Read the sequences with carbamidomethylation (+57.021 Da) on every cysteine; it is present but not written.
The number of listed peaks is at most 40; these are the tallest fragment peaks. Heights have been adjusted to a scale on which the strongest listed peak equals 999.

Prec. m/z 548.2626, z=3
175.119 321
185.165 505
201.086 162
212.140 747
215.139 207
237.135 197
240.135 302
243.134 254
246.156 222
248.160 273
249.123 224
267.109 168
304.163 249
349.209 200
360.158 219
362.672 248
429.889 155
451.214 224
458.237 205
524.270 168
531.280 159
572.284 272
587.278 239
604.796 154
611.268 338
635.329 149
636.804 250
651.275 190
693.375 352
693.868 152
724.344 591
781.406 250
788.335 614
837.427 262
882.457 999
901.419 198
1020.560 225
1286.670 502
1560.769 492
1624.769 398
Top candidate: QELEEILHEM(ox)EAR (99%)
Modifications: oxidation on M10
Molecular formula: C68H111N19O26S
Backbone bonds with an ion: 6 of 12
What each peak is: 175.119 is y1, 246.156 is y2, 451.214 is y7++, 458.237 is y4-CH4SO, 587.278 is y5-CH4SO, 604.796 is y10-CH4SO++, 611.268 is b5-H2O, 636.804 is y10++, 651.275 is y5, 724.344 is b6-H2O, 788.335 is y6, 837.427 is b7-H2O, 901.419 is y7

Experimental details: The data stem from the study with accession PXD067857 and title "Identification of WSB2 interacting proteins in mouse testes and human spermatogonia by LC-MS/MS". The study covers Homo sapiens and Mus musculus. The peptides come from proteins digested with trypsin. For these measurements the instrument was Orbitrap Fusion Lumos. The software merged each recognised isotope cluster into one peak at charge 1.